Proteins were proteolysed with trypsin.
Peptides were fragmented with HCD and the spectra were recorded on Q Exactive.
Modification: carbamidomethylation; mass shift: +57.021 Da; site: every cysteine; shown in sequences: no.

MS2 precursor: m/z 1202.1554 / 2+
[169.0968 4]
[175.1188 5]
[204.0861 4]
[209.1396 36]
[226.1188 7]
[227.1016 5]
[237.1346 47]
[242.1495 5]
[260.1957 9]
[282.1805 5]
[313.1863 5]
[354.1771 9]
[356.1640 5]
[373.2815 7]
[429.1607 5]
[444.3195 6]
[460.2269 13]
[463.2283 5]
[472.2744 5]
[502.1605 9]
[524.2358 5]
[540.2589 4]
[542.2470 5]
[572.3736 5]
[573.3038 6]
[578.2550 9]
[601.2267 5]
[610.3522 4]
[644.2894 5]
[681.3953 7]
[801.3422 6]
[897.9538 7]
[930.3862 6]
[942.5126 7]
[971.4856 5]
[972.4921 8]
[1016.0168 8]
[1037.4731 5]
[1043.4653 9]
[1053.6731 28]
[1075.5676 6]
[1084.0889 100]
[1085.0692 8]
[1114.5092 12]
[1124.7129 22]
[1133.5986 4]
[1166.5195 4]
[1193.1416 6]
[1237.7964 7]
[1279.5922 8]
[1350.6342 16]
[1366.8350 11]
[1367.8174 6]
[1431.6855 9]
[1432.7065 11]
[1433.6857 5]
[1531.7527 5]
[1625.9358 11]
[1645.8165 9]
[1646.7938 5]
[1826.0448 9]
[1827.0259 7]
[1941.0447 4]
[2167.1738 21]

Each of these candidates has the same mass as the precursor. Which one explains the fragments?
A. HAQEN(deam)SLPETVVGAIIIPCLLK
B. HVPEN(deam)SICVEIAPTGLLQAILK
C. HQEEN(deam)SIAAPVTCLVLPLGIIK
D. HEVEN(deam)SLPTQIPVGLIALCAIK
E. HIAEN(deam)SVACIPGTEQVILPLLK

B, peptide HVPEN(deam)SICVEIAPTGLLQAILK. b and y ions that find a matching peak: 3 for A, 21 for B, 3 for C, 1 for D and 3 for E.

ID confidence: 98%
Peak assignments: 169.0968 = int AP; 209.1396 = a2; 227.1016 = int PE; 237.1346 = b2; 242.1495 = int LQ; 260.1957 = y2; 282.1805 = int IAP; 313.1863 = int LQA; 373.2815 = y3; 429.1607 = int PEN(deam)S; 444.3195 = y4; 463.2283 = b4; 542.2470 = int PEN(deam)SI; 572.3736 = y5; 578.2550 = b5; 610.3522 = int PTGLLQ; 971.4856 = b18-H2O^2+; 1016.0168 = b19^2+; 1037.4731 = b9; 1053.6731 = y10; 1075.5676 = y20-NH3^2+; 1084.0889 = y20^2+; 1124.7129 = y11; 1166.5195 = b10; 1193.1416 = precursor-H2O^2+; 1237.7964 = y12; 1279.5922 = b11; 1350.6342 = b12; 1366.8350 = y13; 1625.9358 = y15; 1826.0448 = y17; 1941.0447 = y18; 2167.1738 = y20